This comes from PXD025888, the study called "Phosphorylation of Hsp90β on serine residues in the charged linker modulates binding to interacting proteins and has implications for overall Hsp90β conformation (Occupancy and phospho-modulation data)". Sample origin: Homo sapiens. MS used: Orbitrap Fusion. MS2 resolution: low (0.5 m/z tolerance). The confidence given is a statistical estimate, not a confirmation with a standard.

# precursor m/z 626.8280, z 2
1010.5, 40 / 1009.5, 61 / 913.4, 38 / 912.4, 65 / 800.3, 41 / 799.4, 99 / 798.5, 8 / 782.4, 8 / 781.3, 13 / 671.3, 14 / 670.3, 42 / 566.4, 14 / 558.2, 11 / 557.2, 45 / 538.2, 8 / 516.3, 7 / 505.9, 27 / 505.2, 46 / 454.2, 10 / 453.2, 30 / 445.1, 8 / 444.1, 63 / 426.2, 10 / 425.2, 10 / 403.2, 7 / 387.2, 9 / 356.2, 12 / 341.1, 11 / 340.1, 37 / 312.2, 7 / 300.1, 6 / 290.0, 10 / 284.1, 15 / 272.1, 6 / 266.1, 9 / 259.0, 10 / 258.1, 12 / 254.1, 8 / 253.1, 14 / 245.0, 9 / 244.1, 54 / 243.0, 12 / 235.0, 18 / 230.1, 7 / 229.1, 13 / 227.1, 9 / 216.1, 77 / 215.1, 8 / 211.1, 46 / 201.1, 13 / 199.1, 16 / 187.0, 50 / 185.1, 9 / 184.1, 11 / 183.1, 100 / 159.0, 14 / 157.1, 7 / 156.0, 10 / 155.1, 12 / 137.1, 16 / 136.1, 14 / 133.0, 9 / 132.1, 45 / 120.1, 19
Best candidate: GWPLELIC(cam)EK(+8) (prob. 0.50); alternatively GWPLELLC(cam)EK(+8) (prob. 0.50)
Leucine and isoleucine cannot be told apart here.
Assigned peaks under the best match: [(799.4, "y6"), (216.1, "a2"), (912.4, "y7"), (444.1, "y3"), (1009.5, "y8"), (244.1, "b2"), (505.2, "y8++"), (557.2, "y4"), (670.3, "y5"), (800.3, "y6 isotope"), (1010.5, "y8 isotope"), (913.4, "y7 isotope"), (137.1, "y1-H2O"), (284.1, "y2"), (159.0, "W immonium"), (671.3, "y5 isotope"), (781.3, "y6-H2O"), (155.1, "y1"), (341.1, "b3"), (558.2, "y4 isotope"), (454.2, "b4"), (426.2, "a4"), (266.1, "y2-H2O"), (445.1, "y3 isotope")]